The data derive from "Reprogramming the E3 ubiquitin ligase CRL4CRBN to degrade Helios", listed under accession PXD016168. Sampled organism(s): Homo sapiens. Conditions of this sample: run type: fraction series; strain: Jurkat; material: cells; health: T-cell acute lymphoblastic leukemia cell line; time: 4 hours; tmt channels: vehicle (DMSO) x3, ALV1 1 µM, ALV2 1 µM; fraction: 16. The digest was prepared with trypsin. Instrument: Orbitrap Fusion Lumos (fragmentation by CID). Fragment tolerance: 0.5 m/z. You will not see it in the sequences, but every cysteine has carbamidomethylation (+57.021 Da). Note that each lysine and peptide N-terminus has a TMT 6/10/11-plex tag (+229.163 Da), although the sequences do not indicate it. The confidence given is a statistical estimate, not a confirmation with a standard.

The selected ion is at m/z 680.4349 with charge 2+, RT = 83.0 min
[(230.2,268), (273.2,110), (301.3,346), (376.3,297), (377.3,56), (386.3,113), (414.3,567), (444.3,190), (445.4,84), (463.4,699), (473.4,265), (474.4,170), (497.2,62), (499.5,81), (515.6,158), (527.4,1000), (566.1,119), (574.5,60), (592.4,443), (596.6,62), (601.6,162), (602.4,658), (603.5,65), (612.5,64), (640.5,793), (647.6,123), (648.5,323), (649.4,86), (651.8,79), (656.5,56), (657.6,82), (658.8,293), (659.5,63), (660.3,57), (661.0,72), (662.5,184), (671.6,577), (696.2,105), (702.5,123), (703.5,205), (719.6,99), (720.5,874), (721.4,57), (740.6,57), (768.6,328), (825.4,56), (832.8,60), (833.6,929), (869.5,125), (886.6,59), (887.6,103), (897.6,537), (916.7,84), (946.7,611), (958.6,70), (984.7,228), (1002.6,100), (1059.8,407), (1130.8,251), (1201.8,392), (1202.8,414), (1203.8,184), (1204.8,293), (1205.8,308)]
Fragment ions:
376.3,y1 +K
463.4,y2 +S
592.4,y3 +E
720.5,y4 +Q
833.6,y5 +I
946.7,y6 +L
1059.8,y7 +L
301.3,b1 +A
414.3,b2 +L
527.4,b3 +L
640.5,b4 +I
768.6,b5 +Q
897.6,b6 +E
984.7,b7 +S
574.5,y3-H2O
702.5,y4-H2O
703.5,y4-NH3
273.2,a1
386.3,a2
499.5,a3
612.5,a4
740.6,a5
671.6,prec-H2O++
377.3,y1 13C
721.4,y4 13C
Best hit: ALLIQESK
How sure: 0.99
Could also be: none
Theoretical neutral mass: 1358.8539 Da
Mass error: +1.0 ppm
Precursor neutral mass: 1358.855 Da
Stretches of unproven order: none